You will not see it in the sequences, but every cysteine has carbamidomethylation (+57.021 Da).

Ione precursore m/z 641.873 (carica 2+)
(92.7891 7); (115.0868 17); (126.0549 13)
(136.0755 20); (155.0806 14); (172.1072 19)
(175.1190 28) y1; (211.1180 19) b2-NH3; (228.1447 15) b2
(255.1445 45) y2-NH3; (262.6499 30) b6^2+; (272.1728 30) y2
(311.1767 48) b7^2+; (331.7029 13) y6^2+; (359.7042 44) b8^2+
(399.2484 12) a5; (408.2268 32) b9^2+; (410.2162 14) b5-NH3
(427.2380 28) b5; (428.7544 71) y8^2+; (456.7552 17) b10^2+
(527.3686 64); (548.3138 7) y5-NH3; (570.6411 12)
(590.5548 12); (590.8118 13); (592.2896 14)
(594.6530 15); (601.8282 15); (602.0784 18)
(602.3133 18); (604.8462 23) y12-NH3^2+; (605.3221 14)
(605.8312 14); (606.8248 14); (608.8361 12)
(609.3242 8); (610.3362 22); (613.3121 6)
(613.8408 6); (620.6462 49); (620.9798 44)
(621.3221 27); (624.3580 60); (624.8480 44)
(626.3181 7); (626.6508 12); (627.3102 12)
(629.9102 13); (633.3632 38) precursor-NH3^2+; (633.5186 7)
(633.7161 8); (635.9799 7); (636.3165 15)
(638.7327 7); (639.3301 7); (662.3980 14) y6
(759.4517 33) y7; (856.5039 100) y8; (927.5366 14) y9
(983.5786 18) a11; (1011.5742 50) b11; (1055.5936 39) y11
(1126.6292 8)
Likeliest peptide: GR[+14.0157]GAAPPPPPVPR
Assignment confidence: almost certain, 99%
Modifications: methylation on R2; Molecular formula: C58H95N19O14; Monoisotopic mass: 1281.7306 Da; Bond coverage: 10 of 12; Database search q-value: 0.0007; Organism: Homo sapiens; Order taken from the database: G1-R2, G3-A4

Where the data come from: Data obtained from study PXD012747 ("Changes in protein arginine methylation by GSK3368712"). Source species: Homo sapiens. The study asks how inhibiting Type I protein arginine methyltransferases with GSK3368712 changes arginine methylation in cancer cell lines. Cells were treated with DMSO, GSK3368712, the PRMT5 inhibitor GSK3203591 or both for 4 days. Methylated peptides were enriched with antibodies against monomethyl, asymmetric dimethyl and symmetric dimethyl arginine. Digestion: trypsin. The experiment used HCD for fragmentation.